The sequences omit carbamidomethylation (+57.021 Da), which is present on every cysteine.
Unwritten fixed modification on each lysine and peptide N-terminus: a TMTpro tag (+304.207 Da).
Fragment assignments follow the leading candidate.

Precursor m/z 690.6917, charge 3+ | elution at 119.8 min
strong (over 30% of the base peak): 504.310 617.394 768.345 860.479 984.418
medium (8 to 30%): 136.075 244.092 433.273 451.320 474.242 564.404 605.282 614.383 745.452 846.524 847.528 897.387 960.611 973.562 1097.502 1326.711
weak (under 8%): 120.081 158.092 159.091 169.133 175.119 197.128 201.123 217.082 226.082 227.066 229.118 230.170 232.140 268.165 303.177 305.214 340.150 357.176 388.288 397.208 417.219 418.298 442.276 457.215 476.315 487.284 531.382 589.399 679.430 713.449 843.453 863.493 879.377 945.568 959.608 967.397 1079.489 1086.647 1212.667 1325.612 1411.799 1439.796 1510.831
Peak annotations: 136.075 = imm. Y, 158.092 = y1-NH3, 175.119 = y1, 201.123 = int. LS, 217.082 = int. SE, 229.118 = int. DL, 232.140 = y2, 244.092 = int. QD, 303.177 = y3, 305.214 = tag ion, 357.176 = int. LQD, 417.219 = y4, 433.273 = b1, 457.215 = y5-NH3, 474.242 = y5, 476.315 = a2, 487.284 = b2-NH3, 504.310 = b2, 589.399 = a3, 605.282 = y6, 617.394 = b3, 745.452 = b4, 768.345 = y7, 843.453 = b5-NH3, 860.479 = b5, 879.377 = y8-H2O, 897.387 = y8, 945.568 = a6, 967.397 = y9-NH3, 973.562 = b6, 984.418 = y9, 1079.489 = y10-H2O, 1086.647 = b7, 1097.502 = y10, 1325.612 = y12
Candidate: QALQDLLSEYMGNAGR
Confidence: confident, 99%
PTMs: only the fixed ones
Elemental formula: C82[13C]7H145N23[15N]2O29S
Share of listed intensity explained: 73%
Backbone bonds with an ion: 15 of 15
From protein: Catenin alpha-1 (Ctnna1, P26231)
Protein positions: 342-357
Protein's organism: Mus musculus
Order not shown by the fragments: none

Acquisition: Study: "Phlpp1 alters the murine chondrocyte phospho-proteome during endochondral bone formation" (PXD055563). This one is from Mus musculus. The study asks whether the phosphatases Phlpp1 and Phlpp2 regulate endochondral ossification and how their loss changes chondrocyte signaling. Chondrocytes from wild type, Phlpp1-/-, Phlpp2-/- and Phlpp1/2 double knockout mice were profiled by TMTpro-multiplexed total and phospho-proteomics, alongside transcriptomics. Conditions of this sample: material: chondrocytes; extract: total protein (unenriched); fraction: 04. Digestion of the proteins employed trypsin. The instrument used was Orbitrap Fusion Lumos.